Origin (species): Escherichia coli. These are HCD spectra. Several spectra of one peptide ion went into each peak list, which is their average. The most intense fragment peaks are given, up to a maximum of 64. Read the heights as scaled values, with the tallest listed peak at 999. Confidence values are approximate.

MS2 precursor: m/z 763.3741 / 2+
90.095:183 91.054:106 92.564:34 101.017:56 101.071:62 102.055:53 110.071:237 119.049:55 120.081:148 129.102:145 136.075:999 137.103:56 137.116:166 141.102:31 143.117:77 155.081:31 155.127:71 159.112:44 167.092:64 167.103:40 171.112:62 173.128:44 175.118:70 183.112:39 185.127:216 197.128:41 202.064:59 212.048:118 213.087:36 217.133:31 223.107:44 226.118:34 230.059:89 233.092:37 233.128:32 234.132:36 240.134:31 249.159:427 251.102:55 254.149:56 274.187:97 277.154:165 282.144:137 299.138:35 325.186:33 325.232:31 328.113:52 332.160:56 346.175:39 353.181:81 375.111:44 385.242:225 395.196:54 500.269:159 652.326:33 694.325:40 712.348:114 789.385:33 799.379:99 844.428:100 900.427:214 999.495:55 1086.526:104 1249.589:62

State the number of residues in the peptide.
Length: 13 residues.

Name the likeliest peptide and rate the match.
YLYSVTSPDDSLR[+10.0083]
Est. probability: 99%

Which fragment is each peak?
185.127 y_1, 385.242 y_3, 500.269 y_4, 712.348 y_6, 799.379 y_7, 900.427 y_8, 999.495 y_9, 1086.526 y_10, 1249.589 y_11, 277.154 b_2, 249.159 a_2, 213.087 internal PD, 223.107 internal YS-28, 233.092 internal YS-18, 251.102 internal YS, 328.113 internal PDD, 136.075 imm. Y